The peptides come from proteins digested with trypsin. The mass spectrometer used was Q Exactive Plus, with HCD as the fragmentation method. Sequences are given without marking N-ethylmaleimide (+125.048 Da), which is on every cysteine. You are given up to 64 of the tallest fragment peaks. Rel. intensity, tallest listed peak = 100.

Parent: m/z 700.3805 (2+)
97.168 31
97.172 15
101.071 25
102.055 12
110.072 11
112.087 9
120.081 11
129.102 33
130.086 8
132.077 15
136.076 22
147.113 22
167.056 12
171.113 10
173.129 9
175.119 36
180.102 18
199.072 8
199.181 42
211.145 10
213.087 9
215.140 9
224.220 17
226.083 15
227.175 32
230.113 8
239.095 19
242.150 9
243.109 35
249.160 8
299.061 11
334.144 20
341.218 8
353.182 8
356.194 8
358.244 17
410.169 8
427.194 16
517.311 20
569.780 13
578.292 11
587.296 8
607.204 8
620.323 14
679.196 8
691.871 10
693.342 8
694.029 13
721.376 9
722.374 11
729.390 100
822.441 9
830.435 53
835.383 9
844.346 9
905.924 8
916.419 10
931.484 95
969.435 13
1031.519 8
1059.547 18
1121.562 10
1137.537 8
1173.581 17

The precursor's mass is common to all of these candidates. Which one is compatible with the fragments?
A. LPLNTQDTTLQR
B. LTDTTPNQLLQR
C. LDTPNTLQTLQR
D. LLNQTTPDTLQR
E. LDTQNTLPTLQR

Pick D, LLNQTTPDTLQR.

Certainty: 99%
Peak labels:
| m/z | ion |
|---|---|
| 175.12 | y1 |
| 517.31 | y4 |
| 729.39 | y6 |
| 830.44 | y7 |
| 931.48 | y8 |
| 1059.55 | y9 |
| 1173.58 | y10 |
| 587.30 | y10++ |
| 227.18 | b2 |
| 341.22 | b3 |
| 356.19 | y6-H2O++ |
| 578.29 | y10-H2O++ |
| 199.18 | a2 |
| 691.87 | prec-NH3++ |
| 213.09 | internal PD |
| 215.14 | internal TL |
| 230.11 | internal QT |
| 242.15 | internal LQ |
| 243.11 | internal NQ |
| 101.07 | imm Q |
| 112.09 | imm R-NH3 |